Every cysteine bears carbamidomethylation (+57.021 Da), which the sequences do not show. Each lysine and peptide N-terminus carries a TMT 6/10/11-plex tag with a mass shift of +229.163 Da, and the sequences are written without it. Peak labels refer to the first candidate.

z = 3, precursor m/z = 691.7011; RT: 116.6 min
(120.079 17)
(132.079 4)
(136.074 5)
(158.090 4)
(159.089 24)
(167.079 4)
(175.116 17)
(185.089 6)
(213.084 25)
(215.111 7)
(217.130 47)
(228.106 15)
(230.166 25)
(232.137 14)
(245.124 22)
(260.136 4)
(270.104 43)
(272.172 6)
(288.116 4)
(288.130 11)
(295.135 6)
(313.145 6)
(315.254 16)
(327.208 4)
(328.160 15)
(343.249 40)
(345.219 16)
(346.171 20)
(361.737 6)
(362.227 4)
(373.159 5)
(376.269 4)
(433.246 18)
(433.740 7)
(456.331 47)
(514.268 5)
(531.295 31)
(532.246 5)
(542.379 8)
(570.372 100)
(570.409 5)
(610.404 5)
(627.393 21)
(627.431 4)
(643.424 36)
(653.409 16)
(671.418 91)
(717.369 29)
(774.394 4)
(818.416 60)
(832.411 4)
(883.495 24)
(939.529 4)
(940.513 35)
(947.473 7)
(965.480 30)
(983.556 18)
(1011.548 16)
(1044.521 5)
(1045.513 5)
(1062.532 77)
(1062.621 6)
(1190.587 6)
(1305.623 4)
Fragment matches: y1 +R at 175.116, y2 +G at 232.137, y3 +I at 345.219, y4 +W at 531.295, y5 +W at 717.369, y6 +T at 818.416, y7 +F at 965.480, y8 +P at 1062.532, y10 +GA at 1190.587, y11 +D at 1305.623, b1 +L at 343.249, b2 +L at 456.331, b3 +N at 570.372, b4 +T at 671.418, b6 +PD at 883.495, b7 +G at 940.513, b8 +A at 1011.548, y1-17 at 158.090, y2-17 at 215.111, y3-18 at 327.208, y4-17 at 514.268, y7-18 at 947.473, y8-18 at 1044.521, y8-17 at 1045.513, b4-18 at 653.409, a1 at 315.254, a3 at 542.379, a4 at 643.424, a8 at 983.556, PD-28 internal at 185.089, PD internal at 213.084, PF-28 internal at 217.130, PF internal at 245.124, TW-28 internal at 260.136, PDG internal at 270.104, TW internal at 288.130, NTP-18 internal at 295.135, NTP internal at 313.145, PFT-18 internal at 328.160, PFT internal at 346.171, WW internal at 373.159, PFTW internal at 532.246, F immonium at 120.079, W immonium at 159.089, tag ion at 230.166
Proposed peptides: {"LLNTPDGAPFTWWIGR": 0.99}
Formula: C96[13C]4H146N23[15N]O24
Theoretical neutral mass: 2072.1046 Da
Explained intensity: 89%
Bond coverage: 15 of 15
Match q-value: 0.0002
Protein: Contactin-associated protein like 5-1 (Cntnap5a, Q0V8T9)
Observed mass: 2072.081 Da
Order not shown by the fragments: none

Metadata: The sample is from Mus musculus. Sample details: run type: fraction series; material: striatum; mixed conditions: vehicle + L-dopa and sitagliptin + L-dopa; fraction: fraction 07. Protein digestion was performed with trypsin. MS/MS on Orbitrap Exploris 240, fragmentation by HCD.